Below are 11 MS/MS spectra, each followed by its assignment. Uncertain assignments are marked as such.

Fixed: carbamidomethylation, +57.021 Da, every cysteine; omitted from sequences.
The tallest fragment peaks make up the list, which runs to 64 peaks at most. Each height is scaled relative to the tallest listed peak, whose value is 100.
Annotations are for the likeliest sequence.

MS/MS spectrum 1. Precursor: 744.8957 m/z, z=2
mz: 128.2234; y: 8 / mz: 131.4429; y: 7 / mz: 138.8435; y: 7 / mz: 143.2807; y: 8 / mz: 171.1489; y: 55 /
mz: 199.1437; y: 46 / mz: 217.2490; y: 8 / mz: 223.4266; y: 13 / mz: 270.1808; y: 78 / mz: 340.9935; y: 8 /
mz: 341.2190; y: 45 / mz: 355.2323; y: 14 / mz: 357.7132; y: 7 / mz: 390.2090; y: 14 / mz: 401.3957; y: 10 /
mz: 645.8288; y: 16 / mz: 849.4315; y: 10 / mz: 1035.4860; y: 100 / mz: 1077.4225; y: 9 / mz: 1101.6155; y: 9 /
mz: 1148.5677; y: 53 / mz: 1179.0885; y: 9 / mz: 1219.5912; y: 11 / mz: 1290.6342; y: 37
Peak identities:
390.2090	y4
849.4315	y8
1035.4860	y10
1148.5677	y11
1219.5912	y12
1290.6342	y13
645.8288	y13(2+)
199.1437	b2
270.1808	b3
341.2190	b4
171.1489	a2
355.2323	int. VAAL
Top hit: VVAALGEAMEKGTGR
Conf.: fairly high
Runners-up: none found
Theoretical neutral mass: 1487.7766 Da
Bond coverage: 6 of 14
Protein match: Putative citrate/ citryl-CoA lyase (citE, A0A060HMJ4)
Protein's organism: Nitrososphaera viennensis

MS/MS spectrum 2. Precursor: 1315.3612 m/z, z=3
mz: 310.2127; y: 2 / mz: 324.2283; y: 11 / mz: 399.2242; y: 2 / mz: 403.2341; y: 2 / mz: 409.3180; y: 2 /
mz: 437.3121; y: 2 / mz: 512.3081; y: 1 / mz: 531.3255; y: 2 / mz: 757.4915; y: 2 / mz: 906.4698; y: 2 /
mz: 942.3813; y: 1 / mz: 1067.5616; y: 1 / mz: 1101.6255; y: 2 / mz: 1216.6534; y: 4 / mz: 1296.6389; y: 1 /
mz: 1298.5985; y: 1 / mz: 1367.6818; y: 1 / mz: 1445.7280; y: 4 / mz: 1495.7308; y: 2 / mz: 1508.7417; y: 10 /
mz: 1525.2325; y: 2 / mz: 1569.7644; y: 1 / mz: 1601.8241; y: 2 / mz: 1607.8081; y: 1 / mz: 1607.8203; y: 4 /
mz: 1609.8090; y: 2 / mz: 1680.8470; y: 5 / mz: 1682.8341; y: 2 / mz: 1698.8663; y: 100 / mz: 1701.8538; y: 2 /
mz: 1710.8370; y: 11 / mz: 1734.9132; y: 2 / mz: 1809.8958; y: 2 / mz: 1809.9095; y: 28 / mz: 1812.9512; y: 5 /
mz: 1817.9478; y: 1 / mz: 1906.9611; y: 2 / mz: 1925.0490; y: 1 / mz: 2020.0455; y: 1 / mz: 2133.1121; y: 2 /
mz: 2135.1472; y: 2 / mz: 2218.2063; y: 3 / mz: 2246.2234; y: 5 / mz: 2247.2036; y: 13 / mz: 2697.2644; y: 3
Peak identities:
403.2341	y4
531.3255	y5
757.4915	y7
1101.6255	y10
1445.7280	y13
1601.8241	y15
1698.8663	y16
906.4698	y17(2+)
1925.0490	y18
2135.1472	y20
399.2242	b4
512.3081	b5
1216.6534	b12
1710.8370	b16
1809.8958	b17
1906.9611	b18
2020.0455	b19
2133.1121	b20
2246.2234	b21
1680.8470	y16-H2O
1682.8341	a16
2218.2063	a21
310.2127	int. PVI
324.2283	int. PIL
437.3121	int. PILI
Top hit: TTPVISTAAAFRYESDVPILIPGVNDDQTDLLKAQGK
Conf.: fairly high
Runners-up: none found
Theoretical neutral mass: 3943.0579 Da
Bond coverage: 15 of 36
Protein match: aspartate-semialdehyde dehydrogenase (asd, A0A060HJF8)
Protein's organism: Nitrososphaera viennensis

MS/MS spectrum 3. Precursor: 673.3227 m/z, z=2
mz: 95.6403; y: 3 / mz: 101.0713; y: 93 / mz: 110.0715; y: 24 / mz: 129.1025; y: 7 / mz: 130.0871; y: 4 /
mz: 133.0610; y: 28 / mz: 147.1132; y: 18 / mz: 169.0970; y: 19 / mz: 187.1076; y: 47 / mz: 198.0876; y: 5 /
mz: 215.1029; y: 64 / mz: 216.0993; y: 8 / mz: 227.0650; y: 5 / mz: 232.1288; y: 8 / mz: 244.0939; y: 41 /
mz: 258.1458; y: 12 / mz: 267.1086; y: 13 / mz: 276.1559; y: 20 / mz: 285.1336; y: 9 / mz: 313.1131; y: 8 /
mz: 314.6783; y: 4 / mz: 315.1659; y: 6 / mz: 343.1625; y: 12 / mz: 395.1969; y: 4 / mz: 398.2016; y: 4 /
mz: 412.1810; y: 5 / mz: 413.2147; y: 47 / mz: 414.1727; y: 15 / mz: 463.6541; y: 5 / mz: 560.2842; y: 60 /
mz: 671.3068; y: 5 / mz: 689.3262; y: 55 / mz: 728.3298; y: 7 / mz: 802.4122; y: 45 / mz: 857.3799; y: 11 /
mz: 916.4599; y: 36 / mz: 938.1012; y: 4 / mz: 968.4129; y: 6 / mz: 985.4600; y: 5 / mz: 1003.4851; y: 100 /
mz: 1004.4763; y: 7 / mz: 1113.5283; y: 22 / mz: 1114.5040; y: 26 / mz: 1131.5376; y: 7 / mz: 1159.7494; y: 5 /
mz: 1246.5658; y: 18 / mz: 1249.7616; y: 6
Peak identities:
147.1132	y1
276.1559	y2
413.2147	y3
560.2842	y4
689.3262	y5
802.4122	y6
916.4599	y7
1003.4851	y8
1131.5376	y9
1246.5658	y10
215.1029	b2
343.1625	b3
129.1025	y1-H2O
130.0871	y1-NH3
258.1458	y2-H2O
1113.5283	y9-H2O
412.1810	b4-H2O
187.1076	a2
315.1659	a3
198.0876	int. QS-H2O
216.0993	int. QS
244.0939	int. DQ
267.1086	int. HE
285.1336	int. FH
101.0713	Imm-Q
110.0715	Imm-H
Top hit: VDQSNLEFHEK
Conf.: high
Runners-up: none found
Theoretical neutral mass: 1344.6310 Da
Bond coverage: 10 of 10
Protein match: Putative 4Fe-4S ferredoxin iron-sulfur binding domain protein (NVIE_023810, A0A060HU55)
Protein's organism: Nitrososphaera viennensis

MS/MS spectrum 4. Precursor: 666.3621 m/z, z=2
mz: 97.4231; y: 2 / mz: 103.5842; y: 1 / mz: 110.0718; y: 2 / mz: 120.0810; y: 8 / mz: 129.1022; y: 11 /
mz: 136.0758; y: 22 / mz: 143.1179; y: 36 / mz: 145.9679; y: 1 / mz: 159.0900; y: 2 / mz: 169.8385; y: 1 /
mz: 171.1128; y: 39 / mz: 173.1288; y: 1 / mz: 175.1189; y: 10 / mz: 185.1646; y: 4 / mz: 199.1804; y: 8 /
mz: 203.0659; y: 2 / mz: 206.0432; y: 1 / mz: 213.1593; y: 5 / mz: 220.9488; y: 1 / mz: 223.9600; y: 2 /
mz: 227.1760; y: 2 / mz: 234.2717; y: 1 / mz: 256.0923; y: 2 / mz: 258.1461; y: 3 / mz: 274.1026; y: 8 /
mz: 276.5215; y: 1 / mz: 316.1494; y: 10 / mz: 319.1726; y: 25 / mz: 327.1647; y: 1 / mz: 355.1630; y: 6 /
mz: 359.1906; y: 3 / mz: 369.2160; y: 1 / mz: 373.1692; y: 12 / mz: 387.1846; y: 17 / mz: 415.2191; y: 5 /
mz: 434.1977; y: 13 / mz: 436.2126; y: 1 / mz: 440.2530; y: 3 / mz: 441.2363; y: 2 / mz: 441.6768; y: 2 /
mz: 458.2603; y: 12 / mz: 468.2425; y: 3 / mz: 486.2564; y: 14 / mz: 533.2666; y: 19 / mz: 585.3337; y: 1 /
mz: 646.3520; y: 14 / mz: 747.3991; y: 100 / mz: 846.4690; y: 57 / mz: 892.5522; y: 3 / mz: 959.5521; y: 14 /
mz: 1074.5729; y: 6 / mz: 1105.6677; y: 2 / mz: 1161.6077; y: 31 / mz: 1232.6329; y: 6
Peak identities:
175.1189	y1
319.1726	y3
434.1977	y4
533.2666	y5
646.3520	y6
747.3991	y7
846.4690	y8
959.5521	y9
1074.5729	y10
1161.6077	y11
171.1128	b2
258.1461	b3
373.1692	b4
486.2564	b5
415.2191	y8-NH3(2+)
355.1630	b4-H2O
468.2425	b5-H2O
143.1179	a2
458.2603	a5
185.1646	int. LV-CO
203.0659	int. SD
213.1593	int. LV
256.0923	int. ASD-H2O
274.1026	int. ASD
316.1494	int. SDL
387.1846	int. ASDL
Top hit: VASDLVTLVDSGR
Conf.: high
Runners-up: none found
Theoretical neutral mass: 1330.7092 Da
Bond coverage: 10 of 12
Protein match: Putative protease TldD (NVIE_011720, A0A060HJI6)
Protein's organism: Nitrososphaera viennensis

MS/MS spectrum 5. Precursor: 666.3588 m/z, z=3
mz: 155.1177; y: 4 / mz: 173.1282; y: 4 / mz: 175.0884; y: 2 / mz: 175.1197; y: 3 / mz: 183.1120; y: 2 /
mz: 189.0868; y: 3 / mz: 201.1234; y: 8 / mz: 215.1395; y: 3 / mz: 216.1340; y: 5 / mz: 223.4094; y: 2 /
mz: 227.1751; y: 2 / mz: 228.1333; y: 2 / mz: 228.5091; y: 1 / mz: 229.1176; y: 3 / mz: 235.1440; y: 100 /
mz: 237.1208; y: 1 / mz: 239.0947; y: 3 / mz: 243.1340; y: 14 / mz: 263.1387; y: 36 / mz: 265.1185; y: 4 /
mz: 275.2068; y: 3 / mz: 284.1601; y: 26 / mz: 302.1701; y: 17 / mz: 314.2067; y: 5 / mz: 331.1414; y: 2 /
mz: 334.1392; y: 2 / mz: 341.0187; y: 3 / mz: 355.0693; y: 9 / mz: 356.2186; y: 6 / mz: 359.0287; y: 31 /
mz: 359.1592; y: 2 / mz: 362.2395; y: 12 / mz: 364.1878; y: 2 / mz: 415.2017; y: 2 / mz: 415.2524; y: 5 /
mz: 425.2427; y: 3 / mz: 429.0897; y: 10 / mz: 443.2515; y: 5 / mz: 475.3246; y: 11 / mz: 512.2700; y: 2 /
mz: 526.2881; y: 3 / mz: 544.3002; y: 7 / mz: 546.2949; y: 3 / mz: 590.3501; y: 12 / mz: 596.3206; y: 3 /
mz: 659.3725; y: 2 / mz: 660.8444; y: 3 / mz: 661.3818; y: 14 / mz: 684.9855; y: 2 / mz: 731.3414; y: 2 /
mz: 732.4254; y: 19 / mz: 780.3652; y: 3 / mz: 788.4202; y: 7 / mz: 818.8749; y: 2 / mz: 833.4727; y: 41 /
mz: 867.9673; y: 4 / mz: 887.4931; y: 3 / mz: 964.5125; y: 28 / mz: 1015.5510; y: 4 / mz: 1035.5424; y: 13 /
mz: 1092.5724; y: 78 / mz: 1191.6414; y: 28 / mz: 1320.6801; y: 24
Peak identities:
275.2068	y2
362.2395	y3
475.3246	y4
590.3501	y5
661.3818	y6
732.4254	y7
833.4727	y8
964.5125	y9
1035.5424	y10
1092.5724	y11
1191.6414	y12
596.3206	y12(2+)
1320.6801	y13
660.8444	y13(2+)
867.9673	y17(2+)
263.1387	b2
364.1878	b3
546.2949	b5-H2O
659.3725	b6-H2O
788.4202	b7-H2O
887.4931	b8-H2O
1015.5510	b10-H2O
235.1440	a2
173.1282	int. SL-CO
183.1120	int. SL-H2O
189.0868	int. TS
201.1234	int. SL
215.1395	int. LE-CO
216.1340	int. SK
227.1751	int. LL
228.1333	int. VGA
229.1176	int. EV
237.1208	int. YT-CO
243.1340	int. LE
265.1185	int. YT
284.1601	int. TSL-H2O
302.1701	int. TSL
314.2067	int. SLL
356.2186	int. LLE
415.2524	int. TSLL
443.2515	int. SLLE
Top hit: VYTSLLEVGAMTAADISKK
Conf.: high
Runners-up: none found
Theoretical neutral mass: 1996.0551 Da
Bond coverage: 14 of 18
Protein match: Transcription regulator, TrmB (NVIE_007550, A0A060HHE0)
Protein's organism: Nitrososphaera viennensis

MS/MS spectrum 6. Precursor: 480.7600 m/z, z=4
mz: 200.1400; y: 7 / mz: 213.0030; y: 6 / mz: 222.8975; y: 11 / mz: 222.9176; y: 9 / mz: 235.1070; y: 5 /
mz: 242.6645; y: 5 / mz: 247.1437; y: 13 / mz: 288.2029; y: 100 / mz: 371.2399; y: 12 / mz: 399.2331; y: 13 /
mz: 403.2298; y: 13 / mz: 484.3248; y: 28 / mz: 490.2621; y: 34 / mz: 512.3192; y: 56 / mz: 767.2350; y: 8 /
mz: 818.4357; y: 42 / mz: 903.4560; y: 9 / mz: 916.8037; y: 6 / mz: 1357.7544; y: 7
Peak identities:
288.2029	y2
403.2298	y3
490.2621	y4
818.4357	y7
399.2331	b3
512.3192	b4
903.4560	b7
371.2399	a3
484.3248	a4
200.1400	int. AK
Top hit: LREIFDEAKSQLSDLR
Conf.: fairly high
Runners-up: none found
Theoretical neutral mass: 1919.0112 Da
Bond coverage: 7 of 15
Protein match: Uncharacterized protein (NVIE_016590, A0A060HRZ0)
Protein's organism: Nitrososphaera viennensis

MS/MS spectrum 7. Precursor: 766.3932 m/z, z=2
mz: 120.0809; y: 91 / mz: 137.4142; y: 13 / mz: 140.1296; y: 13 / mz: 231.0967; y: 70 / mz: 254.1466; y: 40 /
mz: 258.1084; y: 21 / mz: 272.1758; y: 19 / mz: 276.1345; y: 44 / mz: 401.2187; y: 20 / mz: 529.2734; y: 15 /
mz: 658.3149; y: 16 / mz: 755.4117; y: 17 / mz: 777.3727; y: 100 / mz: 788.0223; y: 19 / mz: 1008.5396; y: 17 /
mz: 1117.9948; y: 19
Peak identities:
777.3727	y7
755.4117	b6
1008.5396	b9
231.0967	y2-H2O
272.1758	a2
258.1084	int. QE
276.1345	int. FQ
401.2187	int. PGVF
529.2734	int. PGVFQ
658.3149	int. PGVFQE
120.0809	Imm-F
Top hit: WLLENVPGVFQET
Conf.: low
Runners-up: none found

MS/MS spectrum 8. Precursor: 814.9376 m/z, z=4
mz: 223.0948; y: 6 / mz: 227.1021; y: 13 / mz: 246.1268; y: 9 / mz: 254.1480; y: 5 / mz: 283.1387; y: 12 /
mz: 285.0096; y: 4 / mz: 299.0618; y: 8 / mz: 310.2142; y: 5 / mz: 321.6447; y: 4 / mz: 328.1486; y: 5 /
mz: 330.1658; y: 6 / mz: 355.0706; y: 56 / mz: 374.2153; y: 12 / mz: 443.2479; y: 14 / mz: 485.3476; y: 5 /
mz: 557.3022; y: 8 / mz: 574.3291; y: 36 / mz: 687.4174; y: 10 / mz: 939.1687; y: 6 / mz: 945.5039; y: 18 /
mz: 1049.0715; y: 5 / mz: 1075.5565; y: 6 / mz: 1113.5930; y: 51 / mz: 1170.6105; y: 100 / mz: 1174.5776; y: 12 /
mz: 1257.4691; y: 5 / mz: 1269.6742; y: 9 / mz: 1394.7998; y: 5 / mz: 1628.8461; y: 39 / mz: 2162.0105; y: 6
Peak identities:
374.2153	y3
574.3291	y5
687.4174	y6
945.5039	y8
1113.5930	y10
557.3022	y10(2+)
1170.6105	y11
1269.6742	y12
443.2479	b4
310.2142	b3-H2O
227.1021	int. PE
254.1480	int. VGP
328.1486	int. PET
330.1658	int. TID
Top hit: ITIDPETYEVKLDGKIATVGPAEELSLAQR
Conf.: fairly high
Runners-up: none found
Theoretical neutral mass: 3255.7238 Da
Bond coverage: 8 of 29
Protein match: Urease subunit alpha (ureC1, A0A060HK93)
Protein's organism: Nitrososphaera viennensis

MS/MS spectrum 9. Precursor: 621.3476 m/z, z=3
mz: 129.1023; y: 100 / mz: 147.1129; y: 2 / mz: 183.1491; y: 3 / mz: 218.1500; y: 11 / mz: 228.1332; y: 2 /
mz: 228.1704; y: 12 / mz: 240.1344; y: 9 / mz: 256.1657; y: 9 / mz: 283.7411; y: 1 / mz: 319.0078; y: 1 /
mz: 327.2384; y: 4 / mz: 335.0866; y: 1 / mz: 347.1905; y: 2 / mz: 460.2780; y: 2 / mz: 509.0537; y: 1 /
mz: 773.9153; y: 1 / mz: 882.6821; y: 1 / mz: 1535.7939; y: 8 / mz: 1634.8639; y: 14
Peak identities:
218.1500	y2
347.1905	y3
460.2780	y4
1535.7939	y14
1634.8639	y15
228.1704	b2
327.2384	b3
228.1332	int. VAG
Top hit: VKVAGFDQHHGLLLEKA
Conf.: fairly high
Runners-up: none found
Theoretical neutral mass: 1861.0210 Da
Bond coverage: 5 of 16
Protein match: Putative nucleic-acid-binding protein (NVIE_020320, A0A060HI82)
Protein's organism: Nitrososphaera viennensis

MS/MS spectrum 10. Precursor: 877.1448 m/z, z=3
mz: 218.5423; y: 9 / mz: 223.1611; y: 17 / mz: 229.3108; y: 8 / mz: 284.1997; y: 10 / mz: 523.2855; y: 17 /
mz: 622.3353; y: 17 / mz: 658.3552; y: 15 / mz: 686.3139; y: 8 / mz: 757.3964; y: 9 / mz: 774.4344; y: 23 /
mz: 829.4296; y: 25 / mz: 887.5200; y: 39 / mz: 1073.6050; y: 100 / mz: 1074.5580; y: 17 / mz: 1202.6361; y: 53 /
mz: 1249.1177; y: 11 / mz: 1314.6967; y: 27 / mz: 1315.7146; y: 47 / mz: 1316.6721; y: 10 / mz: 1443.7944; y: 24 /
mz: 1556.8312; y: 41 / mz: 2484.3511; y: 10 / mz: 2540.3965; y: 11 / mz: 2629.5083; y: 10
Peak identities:
774.4344	y6
887.5200	y7
1073.6050	y8
1202.6361	y9
1315.7146	y10
658.3552	y10(2+)
1443.7944	y12
284.1997	b3
829.4296	b7
622.3353	b11(2+)
1314.6967	b12
1556.8312	b14
757.3964	y6-NH3
Top hit: IGITCRQPFLGALEWIQEEIKK
Conf.: fairly high
Runners-up: none found
Theoretical neutral mass: 2628.4098 Da
Bond coverage: 9 of 21
Protein match: DNA-directed RNA polymerase subunit Rpo7 (rpoE', A0A060HG43)
Protein's organism: Nitrososphaera viennensis

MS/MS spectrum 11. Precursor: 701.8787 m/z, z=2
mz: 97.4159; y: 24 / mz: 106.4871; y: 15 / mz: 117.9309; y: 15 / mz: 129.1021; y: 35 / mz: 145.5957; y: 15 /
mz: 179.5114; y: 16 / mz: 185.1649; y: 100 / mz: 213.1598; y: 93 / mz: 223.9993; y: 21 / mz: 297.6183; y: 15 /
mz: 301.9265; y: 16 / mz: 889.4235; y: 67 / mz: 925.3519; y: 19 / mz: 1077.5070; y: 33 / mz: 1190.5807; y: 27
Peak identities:
889.4235	y7
1077.5070	y9
1190.5807	y10
213.1598	b2
185.1649	a2
Top hit: VIITSPPYYGHR
Conf.: fairly high
Runners-up: none found
Theoretical neutral mass: 1401.7405 Da
Bond coverage: 3 of 11
Protein match: Type II methyltransferase (NVIE_029000, A0A060HUS2)
Protein's organism: Nitrososphaera viennensis

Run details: Source species: Nitrososphaera viennensis EN76. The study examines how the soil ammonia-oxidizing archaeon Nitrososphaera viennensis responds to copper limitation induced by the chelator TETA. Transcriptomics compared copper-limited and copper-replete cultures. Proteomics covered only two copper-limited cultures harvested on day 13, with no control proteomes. Proteolytic enzyme: trypsin. The instrument used was Q Exactive Plus. Fragments with a clear isotope pattern were recalculated as singly charged ions.